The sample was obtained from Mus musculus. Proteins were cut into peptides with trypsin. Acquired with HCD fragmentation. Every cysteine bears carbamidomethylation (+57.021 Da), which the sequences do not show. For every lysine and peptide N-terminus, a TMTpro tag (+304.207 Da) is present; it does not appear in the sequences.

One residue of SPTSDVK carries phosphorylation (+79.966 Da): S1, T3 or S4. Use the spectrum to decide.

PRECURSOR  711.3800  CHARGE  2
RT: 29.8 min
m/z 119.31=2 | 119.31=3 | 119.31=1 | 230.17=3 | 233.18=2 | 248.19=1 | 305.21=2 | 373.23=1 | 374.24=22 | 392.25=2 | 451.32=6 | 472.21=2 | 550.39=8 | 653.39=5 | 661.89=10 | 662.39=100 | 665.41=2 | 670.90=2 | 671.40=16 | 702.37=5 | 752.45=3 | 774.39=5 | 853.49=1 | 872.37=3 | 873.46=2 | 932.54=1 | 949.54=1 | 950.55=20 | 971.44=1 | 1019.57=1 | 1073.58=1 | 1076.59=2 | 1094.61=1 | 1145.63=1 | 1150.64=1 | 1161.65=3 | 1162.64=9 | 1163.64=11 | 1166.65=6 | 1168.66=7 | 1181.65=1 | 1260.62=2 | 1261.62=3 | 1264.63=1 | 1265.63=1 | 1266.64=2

Fits S1, not T3: b1 at 472.21, y5 at 853.49 and y6 at 950.55. On the basis of b1 at 472.21, y4 at 752.45 and y6 at 950.55, the site that fits is S1, not S4. The modification is assigned to S1: S[Phospho]PTSDVK.

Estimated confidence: confident, 99%
Matched peaks: {"451.32": "y1 +K", "550.39": "y2 +V", "665.41": "y3 +D", "752.45": "y4 +S", "853.49": "y5 +T", "950.55": "y6 +P", "472.21": "b1 +S[Phospho]", "872.37": "b5", "971.44": "b6 +V", "932.54": "y6-H2O", "774.39": "b5-H3PO4", "873.46": "b6-H3PO4", "662.39": "precursor-H3PO4²⁺", "702.37": "precursor-H2O²⁺", "305.21": "tag ion"}